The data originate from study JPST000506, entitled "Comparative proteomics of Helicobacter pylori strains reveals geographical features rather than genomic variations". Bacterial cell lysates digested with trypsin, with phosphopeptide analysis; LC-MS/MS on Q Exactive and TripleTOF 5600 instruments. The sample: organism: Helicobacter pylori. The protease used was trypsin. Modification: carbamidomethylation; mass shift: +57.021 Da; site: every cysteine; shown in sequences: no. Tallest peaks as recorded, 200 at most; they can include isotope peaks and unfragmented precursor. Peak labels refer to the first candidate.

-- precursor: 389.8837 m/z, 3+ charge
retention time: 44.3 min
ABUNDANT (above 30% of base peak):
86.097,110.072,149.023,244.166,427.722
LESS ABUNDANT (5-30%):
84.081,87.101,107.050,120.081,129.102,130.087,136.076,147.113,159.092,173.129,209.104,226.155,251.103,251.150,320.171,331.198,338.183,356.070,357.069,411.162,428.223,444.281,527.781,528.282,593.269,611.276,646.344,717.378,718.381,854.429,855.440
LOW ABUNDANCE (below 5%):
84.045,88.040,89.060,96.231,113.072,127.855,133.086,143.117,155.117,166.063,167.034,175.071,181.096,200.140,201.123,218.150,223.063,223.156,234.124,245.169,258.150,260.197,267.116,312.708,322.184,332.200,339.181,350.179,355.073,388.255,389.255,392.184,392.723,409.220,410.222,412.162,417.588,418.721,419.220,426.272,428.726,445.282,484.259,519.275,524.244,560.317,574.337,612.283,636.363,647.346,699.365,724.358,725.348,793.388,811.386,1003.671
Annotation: 84.081 is immonium K-NH3; 86.097 is immonium L/I; 87.101 is immonium L/I isotope; 88.040 is immonium D; 110.072 is immonium H; 129.102 is y1-H2O; 130.087 is y1-NH3; 147.113 is y1; 173.129 is a2; 201.123 is b2; 209.104 is internal-HA; 223.156 is internal-IH-CO; 226.155 is y2-H2O; 244.166 is y2; 245.169 is y2 isotope; 251.150 is internal-IH; 320.171 is internal-SIH-H2O; 331.198 is y3; 332.200 is y3 isotope; 338.183 is internal-SIH; 409.220 is internal-SIHA; 411.162 is internal-HASD; 412.162 is internal-HASD isotope; 418.721 is y8-H2O++; 426.272 is y4-H2O; 427.722 is y8++; 428.223 is y8++ isotope; 428.726 is y8++ 2nd isotope; 444.281 is y4; 445.282 is y4 isotope; 484.259 is y9++; 527.781 is y10++; 528.282 is y10++ isotope; 646.344 is y6; 647.346 is y6 isotope; 699.365 is y7-H2O; 717.378 is y7; 718.381 is y7 isotope; 724.358 is b7; 854.429 is y8; 855.440 is y8 isotope
Likeliest peptide: LSIHASDISPK [50%]; alternatively ISIHASDISPK [50%]
Mass alone cannot separate the I and L versions.
Neutral mass: 1166.629 Da